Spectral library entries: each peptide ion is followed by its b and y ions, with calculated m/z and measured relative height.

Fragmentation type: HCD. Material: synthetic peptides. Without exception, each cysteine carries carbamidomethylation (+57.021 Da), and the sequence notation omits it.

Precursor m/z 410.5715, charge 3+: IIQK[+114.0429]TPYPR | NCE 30
175.119 [0.07] = y1
227.175 [0.11] = b2
266.648 [0.12] = y4^2+
272.172 [0.27] = y2
355.234 [0.03] = b3
435.235 [0.11] = y3
502.270 [0.02] = y7^2+
532.288 [1.00] = y4
558.812 [0.01] = y8^2+
597.372 [0.01] = b4
633.336 [0.20] = y5
875.473 [0.07] = y6
1003.532 [0.01] = y7

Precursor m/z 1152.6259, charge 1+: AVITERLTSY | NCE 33
171.113 [0.14] = b2
284.197 [0.25] = b3
385.245 [0.32] = b4
514.287 [0.11] = b5
639.346 [0.79] = y5
670.388 [1.00] = b6
768.389 [0.11] = y6
783.472 [0.11] = b7
869.436 [0.14] = y7
884.520 [0.14] = b8

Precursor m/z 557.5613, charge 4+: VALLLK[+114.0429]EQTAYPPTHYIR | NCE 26
171.113 [0.35] = b2
175.119 [0.01] = y1
284.197 [0.20] = b3
393.716 [0.03] = y6^2+
397.281 [0.10] = b4
442.243 [1.00] = y7^2+
449.567 [0.01] = y11^3+
451.266 [0.02] = y3
505.306 [0.01] = b8^2+
510.365 [0.05] = b5
523.775 [0.21] = y8^2+
555.830 [0.01] = b9^2+
559.293 [0.08] = y9^2+
573.293 [0.20] = y13^3+
588.325 [0.03] = y4
609.817 [0.20] = y10^2+
610.988 [0.45] = y14^3+
648.683 [0.38] = y15^3+
673.846 [0.06] = y11^2+
686.377 [0.54] = y16^3+
689.373 [0.02] = y5
710.057 [0.20] = y17^3+
738.367 [0.10] = y12^2+
752.503 [0.02] = b6
786.426 [0.20] = y6
859.436 [0.12] = y13^2+
881.545 [0.02] = b7
883.478 [0.40] = y7
915.979 [0.12] = y14^2+
972.521 [0.04] = y15^2+
1009.604 [0.01] = b8
1046.542 [0.04] = y8

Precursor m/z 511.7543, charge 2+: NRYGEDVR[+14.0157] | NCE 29
189.135 [0.06] = y1
271.151 [0.03] = b2
288.203 [1.00] = y2
403.230 [0.01] = y3
589.294 [0.03] = y5
620.279 [0.03] = b5
735.306 [0.96] = b6
752.357 [0.06] = y6
834.374 [0.04] = b7

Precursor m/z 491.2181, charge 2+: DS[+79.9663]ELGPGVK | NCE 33
147.113 [0.18] = y1
246.181 [0.05] = y2
283.033 [0.02] = b2
285.684 [0.02] = y6^2+
303.203 [0.04] = y3
400.255 [0.24] = y4
412.075 [0.02] = b3
457.277 [1.00] = y5
570.361 [0.61] = y6
699.404 [0.07] = y7

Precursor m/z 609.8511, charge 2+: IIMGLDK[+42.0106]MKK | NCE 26
147.113 [0.05] = y1
227.175 [0.45] = b2
275.208 [0.02] = y2
358.216 [0.02] = b3
406.248 [0.02] = y3
415.237 [0.04] = b4
431.247 [0.04] = y7^2+
496.767 [0.68] = y8^2+
528.321 [0.01] = b5
553.309 [0.27] = y9^2+
576.354 [0.07] = y4
643.348 [0.02] = b6
691.381 [0.09] = y5
804.465 [0.06] = y6
813.454 [0.02] = b7
861.486 [0.40] = y7
944.494 [0.02] = b8
992.527 [1.00] = y8
1072.589 [0.02] = b9
1105.611 [0.06] = y9